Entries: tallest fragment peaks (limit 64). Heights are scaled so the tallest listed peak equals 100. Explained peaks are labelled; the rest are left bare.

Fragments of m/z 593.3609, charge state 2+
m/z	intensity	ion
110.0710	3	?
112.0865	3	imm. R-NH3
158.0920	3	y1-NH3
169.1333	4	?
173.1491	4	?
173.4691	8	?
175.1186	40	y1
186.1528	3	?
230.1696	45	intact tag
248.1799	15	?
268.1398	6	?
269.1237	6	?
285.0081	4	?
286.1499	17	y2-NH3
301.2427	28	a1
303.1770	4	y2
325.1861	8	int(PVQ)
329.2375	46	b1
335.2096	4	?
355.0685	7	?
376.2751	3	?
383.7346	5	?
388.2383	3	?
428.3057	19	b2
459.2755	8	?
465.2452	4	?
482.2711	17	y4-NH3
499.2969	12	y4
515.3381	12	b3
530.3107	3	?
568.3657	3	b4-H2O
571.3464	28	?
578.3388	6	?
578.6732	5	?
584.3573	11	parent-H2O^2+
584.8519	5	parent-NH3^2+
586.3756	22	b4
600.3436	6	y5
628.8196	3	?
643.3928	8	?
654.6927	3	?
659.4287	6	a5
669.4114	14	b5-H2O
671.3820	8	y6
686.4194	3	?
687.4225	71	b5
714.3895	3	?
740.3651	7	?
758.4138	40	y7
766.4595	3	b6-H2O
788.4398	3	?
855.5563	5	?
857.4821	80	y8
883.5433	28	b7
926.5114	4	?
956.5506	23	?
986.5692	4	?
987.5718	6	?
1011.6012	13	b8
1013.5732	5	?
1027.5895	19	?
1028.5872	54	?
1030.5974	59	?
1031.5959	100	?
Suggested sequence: [TMT6plex]-VVSATPVQR, probability 0.99
Mass error: -0.6 ppm | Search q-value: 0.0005 | Species: Chaetomium thermophilum | Neutral mass: 1184.707 Da | Stretches of unproven order: P6-V7

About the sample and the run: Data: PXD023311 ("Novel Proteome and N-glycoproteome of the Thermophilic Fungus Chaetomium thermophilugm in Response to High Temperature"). Material from Thermochaetoides thermophila was analysed. Peptides were produced with trypsin as the protease. Setup: Q Exactive Plus, HCD.